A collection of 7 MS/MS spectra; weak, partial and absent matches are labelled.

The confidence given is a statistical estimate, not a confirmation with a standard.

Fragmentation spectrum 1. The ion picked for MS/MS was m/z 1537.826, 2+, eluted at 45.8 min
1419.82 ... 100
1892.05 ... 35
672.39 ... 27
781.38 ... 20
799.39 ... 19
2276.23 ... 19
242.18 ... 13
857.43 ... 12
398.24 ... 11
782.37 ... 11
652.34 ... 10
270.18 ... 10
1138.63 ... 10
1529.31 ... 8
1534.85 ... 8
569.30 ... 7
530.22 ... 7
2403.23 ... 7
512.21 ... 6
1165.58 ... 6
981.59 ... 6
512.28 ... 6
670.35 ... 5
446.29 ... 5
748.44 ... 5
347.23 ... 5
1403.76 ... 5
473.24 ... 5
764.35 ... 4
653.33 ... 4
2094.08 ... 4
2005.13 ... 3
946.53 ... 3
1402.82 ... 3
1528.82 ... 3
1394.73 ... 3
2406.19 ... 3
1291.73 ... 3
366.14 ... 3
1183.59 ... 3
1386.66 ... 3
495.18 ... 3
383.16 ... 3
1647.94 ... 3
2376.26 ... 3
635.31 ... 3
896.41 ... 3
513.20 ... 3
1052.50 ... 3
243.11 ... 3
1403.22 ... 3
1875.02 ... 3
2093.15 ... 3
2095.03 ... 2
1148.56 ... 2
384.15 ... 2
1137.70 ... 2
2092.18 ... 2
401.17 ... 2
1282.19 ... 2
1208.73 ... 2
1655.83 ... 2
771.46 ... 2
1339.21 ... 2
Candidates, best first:
1. [Carbamidomethyl]-LVQNGTEPSSLPFLDPNARPLVPEVSIK - 70%
Interpreted peaks:
- y13, 1419.82
- y17, 1892.05
- y6, 672.39
- b7-H2O, 781.38
- b7, 799.39
- y21, 2276.23
- a2, 242.18
- b3, 398.24
- b7-NH3, 782.37
- b6-H2O, 652.34
- b2, 270.18
- y21++, 1138.63
- prec-NH3++, 1529.31
- y14, 1534.85
- b5, 569.30
- b22, 2403.23
- b11-H2O, 1165.58
- y9, 981.59
- b4, 512.28
- b6, 670.35
- y4, 446.29
- y3, 347.23
- internal PFLD, 473.24
- b6-NH3, 653.33
- b19, 2094.08
- y18, 2005.13
- y17++, 946.53
- y13-NH3, 1402.82
- prec-H2O++, 1528.82
- y26-NH3++, 1394.73
- b11, 1183.59
- y15, 1647.94
- b10-H2O, 1052.50
- internal QN, 243.11
- y26++, 1403.22
- y17-NH3, 1875.02
- y10, 1137.70
- y19, 2092.18
- internal QNGT, 401.17
- y24++, 1282.19
- y11, 1208.73
- b15, 1655.83
- y7, 771.46
- y25++, 1339.21

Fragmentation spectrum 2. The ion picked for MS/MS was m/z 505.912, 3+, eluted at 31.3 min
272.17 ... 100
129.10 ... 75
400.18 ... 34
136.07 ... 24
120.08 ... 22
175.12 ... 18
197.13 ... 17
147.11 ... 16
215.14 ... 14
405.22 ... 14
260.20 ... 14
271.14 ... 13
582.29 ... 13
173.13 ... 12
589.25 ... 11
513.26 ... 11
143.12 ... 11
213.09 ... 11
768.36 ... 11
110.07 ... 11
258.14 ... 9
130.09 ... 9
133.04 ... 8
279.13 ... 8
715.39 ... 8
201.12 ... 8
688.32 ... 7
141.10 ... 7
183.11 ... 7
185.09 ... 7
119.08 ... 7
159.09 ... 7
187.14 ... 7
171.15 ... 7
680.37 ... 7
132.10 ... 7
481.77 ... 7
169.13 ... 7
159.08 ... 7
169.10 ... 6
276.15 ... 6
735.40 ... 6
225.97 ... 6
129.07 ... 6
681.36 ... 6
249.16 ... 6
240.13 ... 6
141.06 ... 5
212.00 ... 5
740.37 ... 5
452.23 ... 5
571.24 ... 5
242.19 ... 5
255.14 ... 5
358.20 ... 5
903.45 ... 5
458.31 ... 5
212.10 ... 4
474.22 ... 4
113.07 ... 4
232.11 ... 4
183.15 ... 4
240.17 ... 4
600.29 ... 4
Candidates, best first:
1. [Carbamidomethyl]-VNEISVEVDSDPR - 75%
Interpreted peaks:
- y2, 272.17
- a1, 129.10
- b3, 400.18
- y1, 175.12
- b2, 271.14
- b5-H2O, 582.29
- internal IS-CO, 173.13
- y5, 589.25
- b4, 513.26
- internal DP, 213.09
- internal IS, 201.12
- y6, 688.32
- internal IS-H2O, 183.11
- internal DP-CO, 185.09
- b6-H2O, 681.36
- y5-H2O, 571.24
- y2-NH3, 255.14
- y4, 474.22
- b5, 600.29

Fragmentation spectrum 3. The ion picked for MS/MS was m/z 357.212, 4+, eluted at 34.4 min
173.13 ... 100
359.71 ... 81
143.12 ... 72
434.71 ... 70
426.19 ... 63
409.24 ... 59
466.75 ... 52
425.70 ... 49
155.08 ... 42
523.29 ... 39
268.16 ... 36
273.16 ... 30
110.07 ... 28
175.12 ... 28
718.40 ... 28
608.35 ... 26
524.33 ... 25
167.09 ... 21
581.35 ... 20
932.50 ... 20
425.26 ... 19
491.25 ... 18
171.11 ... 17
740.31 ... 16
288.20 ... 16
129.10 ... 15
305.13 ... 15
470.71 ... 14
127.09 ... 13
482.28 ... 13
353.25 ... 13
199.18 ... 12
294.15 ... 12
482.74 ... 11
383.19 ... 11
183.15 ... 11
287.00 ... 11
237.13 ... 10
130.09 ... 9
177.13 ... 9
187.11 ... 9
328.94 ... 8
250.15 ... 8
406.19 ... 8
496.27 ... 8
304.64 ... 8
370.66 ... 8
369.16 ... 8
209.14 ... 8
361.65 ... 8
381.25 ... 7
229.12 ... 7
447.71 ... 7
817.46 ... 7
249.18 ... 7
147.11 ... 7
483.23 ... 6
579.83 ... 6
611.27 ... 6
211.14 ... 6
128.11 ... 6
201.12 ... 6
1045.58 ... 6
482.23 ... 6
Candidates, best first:
1. LPGLIDVHVH[Carbamidomethyl]LR - 45%
2. LPGLIDVH[Carbamidomethyl]VHLR - 25%
The peaks do not settle the modification site.
Interpreted peaks, taking the likeliest candidate:
- y5++, 359.71
- y6++, 409.24
- y7++, 466.75
- y8++, 523.29
- b3, 268.16
- y6+++, 273.16
- imm H, 110.07
- y1, 175.12
- y5, 718.40
- y10++, 608.35
- y4, 581.35
- y7, 932.50
- y2, 288.20
- y3, 482.28
- a4, 353.25
- a2, 183.15
- y11++++, 328.94
- b3-H2O, 250.15
- internal PGLID, 496.27
- b4, 381.25
- y9++, 579.83
- b2, 211.14
- y8, 1045.58

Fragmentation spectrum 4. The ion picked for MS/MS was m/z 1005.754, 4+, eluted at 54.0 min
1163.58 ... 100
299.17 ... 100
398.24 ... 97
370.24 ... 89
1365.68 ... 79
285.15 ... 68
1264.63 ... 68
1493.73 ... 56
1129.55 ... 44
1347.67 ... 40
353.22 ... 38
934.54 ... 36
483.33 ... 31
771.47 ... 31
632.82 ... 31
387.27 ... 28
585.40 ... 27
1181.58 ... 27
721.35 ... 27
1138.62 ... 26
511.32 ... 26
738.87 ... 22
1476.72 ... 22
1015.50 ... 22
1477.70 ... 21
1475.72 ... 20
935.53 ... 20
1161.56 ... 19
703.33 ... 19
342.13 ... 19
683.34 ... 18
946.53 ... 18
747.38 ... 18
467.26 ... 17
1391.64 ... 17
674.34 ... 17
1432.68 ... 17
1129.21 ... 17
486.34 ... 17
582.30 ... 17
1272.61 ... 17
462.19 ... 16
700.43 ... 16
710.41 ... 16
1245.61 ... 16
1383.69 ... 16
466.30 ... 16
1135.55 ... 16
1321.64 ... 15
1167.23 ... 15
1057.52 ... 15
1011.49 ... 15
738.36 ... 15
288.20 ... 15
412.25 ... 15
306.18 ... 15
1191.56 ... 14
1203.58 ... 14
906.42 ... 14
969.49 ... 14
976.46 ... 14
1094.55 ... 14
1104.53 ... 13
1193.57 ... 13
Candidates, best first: no confident match

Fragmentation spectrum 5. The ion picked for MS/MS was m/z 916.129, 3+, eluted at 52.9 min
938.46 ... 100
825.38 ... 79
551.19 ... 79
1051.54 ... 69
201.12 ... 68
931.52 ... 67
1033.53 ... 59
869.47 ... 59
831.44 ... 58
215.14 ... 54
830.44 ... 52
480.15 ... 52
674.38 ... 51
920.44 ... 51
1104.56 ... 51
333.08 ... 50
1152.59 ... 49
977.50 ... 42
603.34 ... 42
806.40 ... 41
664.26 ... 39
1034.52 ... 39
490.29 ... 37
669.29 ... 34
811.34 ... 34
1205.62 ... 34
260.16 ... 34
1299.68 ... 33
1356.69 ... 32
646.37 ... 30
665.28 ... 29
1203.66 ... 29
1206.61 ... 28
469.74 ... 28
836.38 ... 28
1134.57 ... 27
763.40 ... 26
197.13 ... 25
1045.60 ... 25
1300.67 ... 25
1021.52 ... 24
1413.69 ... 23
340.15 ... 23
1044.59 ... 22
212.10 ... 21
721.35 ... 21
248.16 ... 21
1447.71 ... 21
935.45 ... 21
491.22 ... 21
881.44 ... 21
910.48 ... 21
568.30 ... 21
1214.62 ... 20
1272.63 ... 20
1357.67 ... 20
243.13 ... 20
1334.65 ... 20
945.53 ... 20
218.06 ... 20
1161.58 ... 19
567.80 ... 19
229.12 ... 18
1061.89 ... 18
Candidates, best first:
1. NE[Carbamidomethyl]RPDGVLLTFGGQTALNC[Carbamidomethyl]GVELTK - 25%
2. NERPD[Carbamidomethyl]GVLLTFGGQTALNC[Carbamidomethyl]GVELTK - 20%
3. [Carbamidomethyl]-NERPDGVLLTFGGQTALNC[Carbamidomethyl]GVELTK - 5%
The peaks do not settle the modification site.
Interpreted peaks, taking the likeliest candidate:
- b8, 938.46
- b7, 825.38
- b9, 1051.54
- internal VE-CO, 201.12
- y9, 1033.53
- internal LT, 215.14
- y8, 920.44
- y10, 1104.56
- b10, 1152.59
- y7, 806.40
- b9-NH3, 1034.52
- y4, 490.29
- b5, 669.29
- y11, 1205.62
- b11, 1299.68
- b12, 1356.69
- y6, 646.37
- b8++, 469.74
- b10-H2O, 1134.57
- internal LT-H2O, 197.13
- b13, 1413.69
- y2, 248.16
- y14, 1447.71
- b10-H2O++ isotope, 568.30
- y23-H2O++, 1214.62
- internal EL, 243.13
- internal C[Carbamidomethyl]G, 218.06
- b10-H2O++, 567.80
- internal VE, 229.12

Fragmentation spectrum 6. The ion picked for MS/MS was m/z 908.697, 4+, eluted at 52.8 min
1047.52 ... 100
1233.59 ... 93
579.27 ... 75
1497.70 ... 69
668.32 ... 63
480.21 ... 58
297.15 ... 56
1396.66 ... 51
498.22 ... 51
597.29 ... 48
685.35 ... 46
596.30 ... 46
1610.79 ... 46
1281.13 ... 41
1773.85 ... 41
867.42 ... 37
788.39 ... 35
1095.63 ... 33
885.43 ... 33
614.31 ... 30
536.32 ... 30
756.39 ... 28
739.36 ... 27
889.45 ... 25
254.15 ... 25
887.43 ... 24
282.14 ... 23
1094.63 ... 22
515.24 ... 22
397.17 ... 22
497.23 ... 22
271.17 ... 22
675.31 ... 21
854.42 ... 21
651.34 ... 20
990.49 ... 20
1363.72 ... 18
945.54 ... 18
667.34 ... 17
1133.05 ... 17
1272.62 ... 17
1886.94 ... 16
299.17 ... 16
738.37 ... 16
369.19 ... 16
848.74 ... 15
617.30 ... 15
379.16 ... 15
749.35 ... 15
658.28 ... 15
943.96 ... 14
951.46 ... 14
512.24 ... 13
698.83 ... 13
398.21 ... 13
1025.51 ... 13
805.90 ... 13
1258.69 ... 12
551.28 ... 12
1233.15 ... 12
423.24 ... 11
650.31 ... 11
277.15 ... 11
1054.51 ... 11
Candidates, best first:
1. [Carbamidomethyl]-QIDTVAAEWPAQTNYLYLTYWGTTHDLTFR - 50%
Interpreted peaks:
- y9, 1047.52
- y10, 1233.59
- y12, 1497.70
- b6-NH3, 668.32
- y7+++, 297.15
- y11, 1396.66
- b4-NH3, 498.22
- b5-NH3, 597.29
- b6, 685.35
- b5-H2O, 596.30
- y13, 1610.79
- y21++, 1281.13
- y14, 1773.85
- b8-H2O, 867.42
- y6, 788.39
- b8, 885.43
- b5, 614.31
- y4, 536.32
- b7, 756.39
- b7-NH3, 739.36
- y7, 889.45
- y14++, 887.43
- b2-NH3, 282.14
- b4, 515.24
- b3-NH3, 397.17
- b4-H2O, 497.23
- a2, 271.17
- internal PAQTNY, 675.31
- y21+++, 854.42
- y5, 651.34
- y8, 990.49
- b6-H2O, 667.34
- y18++, 1133.05
- y15, 1886.94
- b2, 299.17
- b7-H2O, 738.37
- y10++, 617.30
- internal TNY, 379.16
- y12++, 749.35
- y15++, 943.96
- internal PAQTN, 512.24
- y11++, 698.83
- y16++, 1025.51
- y13++, 805.90
- y3, 423.24
- internal YL, 277.15

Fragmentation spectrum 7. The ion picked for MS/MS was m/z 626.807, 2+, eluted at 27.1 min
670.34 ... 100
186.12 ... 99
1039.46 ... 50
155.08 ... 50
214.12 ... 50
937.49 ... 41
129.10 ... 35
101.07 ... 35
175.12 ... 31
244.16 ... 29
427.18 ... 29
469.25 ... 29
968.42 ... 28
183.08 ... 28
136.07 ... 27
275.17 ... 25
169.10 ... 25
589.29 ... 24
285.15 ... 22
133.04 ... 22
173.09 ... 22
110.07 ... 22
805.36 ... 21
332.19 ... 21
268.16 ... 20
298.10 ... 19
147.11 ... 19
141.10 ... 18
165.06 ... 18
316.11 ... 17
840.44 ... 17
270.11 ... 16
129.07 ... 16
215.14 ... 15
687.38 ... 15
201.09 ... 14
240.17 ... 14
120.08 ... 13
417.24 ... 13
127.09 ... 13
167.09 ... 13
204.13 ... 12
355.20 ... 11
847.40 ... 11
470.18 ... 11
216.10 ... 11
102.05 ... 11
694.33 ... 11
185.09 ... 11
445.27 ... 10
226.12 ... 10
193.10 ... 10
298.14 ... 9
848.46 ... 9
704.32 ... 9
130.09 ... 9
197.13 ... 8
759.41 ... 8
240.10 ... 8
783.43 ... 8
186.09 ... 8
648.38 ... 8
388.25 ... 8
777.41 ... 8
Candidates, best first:
1. [Acetyl]-ASDPGLPAEEPK - 80%
Interpreted peaks:
- y6, 670.34
- y9, 937.49
- y1-H2O, 129.10
- y2, 244.16
- internal PAEE, 427.18
- y9++, 469.25
- b2-H2O, 183.08
- a2, 173.09
- internal PGL, 268.16
- b3-H2O, 298.10
- y1, 147.11
- b3, 316.11
- y8, 840.44
- internal DPG, 270.11
- b2, 201.09
- y3-H2O, 355.20
- b5, 470.18
- imm E, 102.05
- internal PAE, 298.14
- y1-NH3, 130.09

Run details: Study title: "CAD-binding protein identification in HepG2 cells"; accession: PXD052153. Taxon: Homo sapiens. Recorded for this sample: strain: HepG2; material: cell lysate; genotype: stable expression of FLAG-tagged CAD; treatment: pull-down with bait FLAG-CAD; extract: anti-FLAG M2 affinity purification, on-bead tryptic digest. Digestion enzyme: trypsin. Mass spectrometer: Q Exactive. Fragmentation method: HCD.